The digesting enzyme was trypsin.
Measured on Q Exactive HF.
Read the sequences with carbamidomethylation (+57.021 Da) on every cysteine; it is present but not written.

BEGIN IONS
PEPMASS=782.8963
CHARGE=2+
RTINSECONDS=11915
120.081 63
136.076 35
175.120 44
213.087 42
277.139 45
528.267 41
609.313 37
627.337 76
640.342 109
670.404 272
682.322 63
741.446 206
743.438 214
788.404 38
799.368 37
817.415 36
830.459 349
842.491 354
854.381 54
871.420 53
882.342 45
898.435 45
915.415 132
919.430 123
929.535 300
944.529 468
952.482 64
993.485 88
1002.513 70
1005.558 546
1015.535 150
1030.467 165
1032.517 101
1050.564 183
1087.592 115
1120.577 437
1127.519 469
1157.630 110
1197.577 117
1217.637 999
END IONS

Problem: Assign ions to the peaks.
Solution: 175.120: y1 +R, 670.404: y5, 741.446: y6 +A, 842.491: y7 +T, 1005.558: y8 +Y, 1120.577: y9 +D, 1217.637: y10 +P, 609.313: y10^2, 213.087: int. PD, 120.081: immonium F, 136.076: immonium Y

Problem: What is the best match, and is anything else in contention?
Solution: EAFPDYTAPLWVR (99%)

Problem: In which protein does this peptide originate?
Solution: SUSA family (BN1205_028805, V4Z6L3, Toxoplasma gondii), residues 121 to 133.